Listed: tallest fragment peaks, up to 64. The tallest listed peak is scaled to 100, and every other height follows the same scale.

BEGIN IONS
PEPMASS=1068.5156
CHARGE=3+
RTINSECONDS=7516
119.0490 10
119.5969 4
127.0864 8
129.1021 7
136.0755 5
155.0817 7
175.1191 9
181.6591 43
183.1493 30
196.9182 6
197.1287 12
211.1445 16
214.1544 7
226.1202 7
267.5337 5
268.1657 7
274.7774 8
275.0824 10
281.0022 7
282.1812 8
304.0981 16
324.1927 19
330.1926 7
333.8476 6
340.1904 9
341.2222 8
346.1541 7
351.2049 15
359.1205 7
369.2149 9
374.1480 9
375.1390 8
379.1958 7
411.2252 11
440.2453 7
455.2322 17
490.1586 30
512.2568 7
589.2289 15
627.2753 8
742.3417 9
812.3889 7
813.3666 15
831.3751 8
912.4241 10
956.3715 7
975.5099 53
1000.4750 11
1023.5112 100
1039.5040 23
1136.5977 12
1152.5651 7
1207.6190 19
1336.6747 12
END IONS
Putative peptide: [-17.0265]-QIVM[+15.9949]GDADVAVC[+57.0215]GGVEGPIEALPIAAFSMMR
Match confidence: 90%
PTMs: cyclisation to pyroglutamate on the N-terminus, oxidation on M4 and carbamidomethylation on C12 | Chemical formula: C138H223N35O44S4 | Calculated mass: 3202.5171 Da | Mass error: +2.5 ppm | Matched intensity: 36% | Bonds covered: 8 of 30 | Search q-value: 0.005 | Protein: 3-oxoacyl-[acyl-carrier-protein] synthase 1 (kasA, P9WQD9) | Location: 184-214 | Protein's organism: Mycobacterium tuberculosis | Residues whose order the peaks leave open: Q1-V3, M4-I19, P23-I24, A26-M30
Peak identities: 1023.5112 [y(9)] | 1207.6190 [y(11)] | 324.1927 [b(3)] | 813.3666 [y(7)] | 197.1287 [a(2)] | 1136.5977 [y(10)] | 1336.6747 [y(12)] | 411.2252 [internal PIEA] | 275.0824 [internal C[+57.0215]GG] | 374.1480 [internal VC[+57.0215]GG] | 175.1191 [y(1)] | 742.3417 [y(6)] | 282.1812 [internal ALP] | 268.1657 [internal GPI] | 512.2568 [y(9)^2] | 359.1205 [internal GDAD]

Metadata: The sample under study is from Mycobacterium tuberculosis H37Rv. Digestion protease: trypsin. Spectra from Orbitrap Eclipse.